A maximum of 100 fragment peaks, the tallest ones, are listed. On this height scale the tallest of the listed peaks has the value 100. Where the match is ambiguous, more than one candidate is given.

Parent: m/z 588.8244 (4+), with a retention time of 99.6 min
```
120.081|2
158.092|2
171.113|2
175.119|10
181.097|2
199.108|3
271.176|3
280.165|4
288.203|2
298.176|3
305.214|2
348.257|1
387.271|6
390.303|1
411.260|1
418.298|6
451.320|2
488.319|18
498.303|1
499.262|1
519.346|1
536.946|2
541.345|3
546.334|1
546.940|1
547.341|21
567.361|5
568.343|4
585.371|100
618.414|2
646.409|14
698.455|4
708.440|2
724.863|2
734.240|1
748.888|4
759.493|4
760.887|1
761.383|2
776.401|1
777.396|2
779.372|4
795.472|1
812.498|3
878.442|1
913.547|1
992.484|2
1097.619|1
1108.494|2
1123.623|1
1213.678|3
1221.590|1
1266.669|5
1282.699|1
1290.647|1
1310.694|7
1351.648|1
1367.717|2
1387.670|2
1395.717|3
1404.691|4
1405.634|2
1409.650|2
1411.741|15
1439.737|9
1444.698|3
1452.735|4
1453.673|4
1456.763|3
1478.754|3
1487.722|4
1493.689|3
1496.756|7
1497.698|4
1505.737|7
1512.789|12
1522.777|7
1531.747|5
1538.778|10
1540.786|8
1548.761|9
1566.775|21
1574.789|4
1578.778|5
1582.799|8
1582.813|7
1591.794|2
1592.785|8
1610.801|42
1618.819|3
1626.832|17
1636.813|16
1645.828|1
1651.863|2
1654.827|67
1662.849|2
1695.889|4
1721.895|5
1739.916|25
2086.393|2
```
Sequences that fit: {"(tmtpro)-LEVLTNLANETNIPTVLR with a calcium ion in place of two protons (+37.947 Da); the site is not settled": "90%"}
Protein: AP-3 complex subunit beta (Ap3b2, A0ABK0LE23)
Location: 438-455
Interpreted peaks: y1 (175.119) | y2 (288.203) | y3 (387.271) | y4 (488.319) | y5 (585.371) | y6 (698.455) | y7 (812.498) | y8 (913.547) | b1 (418.298) | b2 (547.341) | b3 (646.409) | b4 (759.493) | b10 (1439.737) | b11 (1540.786) | b12 (1654.827) | y1-NH3 (158.092) | y2-NH3 (271.176) | y5-H2O (567.361) | y5-NH3 (568.343) | y7-NH3 (795.472) | b11-H2O (1522.777) | b12-H2O (1636.813) | a1 (390.303) | a2 (519.346) | a3 (618.414) | a10 (1411.741) | a11 (1512.789) | a12 (1626.832) | PT-CO internal (171.113) | PT-H2O internal (181.097) | PT internal (199.108) | PTV-H2O internal (280.165) | PTV internal (298.176) | IPTV internal (411.260) | tag ion (305.214)

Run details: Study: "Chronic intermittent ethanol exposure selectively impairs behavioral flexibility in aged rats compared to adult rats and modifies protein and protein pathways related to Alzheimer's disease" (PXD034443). Biological source: Rattus norvegicus. Conditions of this sample: material: hippocampus; time: aged (70 weeks old at start); tmt mix: ethanol gavage and water gavage rats; fraction: 14. Proteins were cut into peptides with trypsin. Instrument | Q Exactive HF.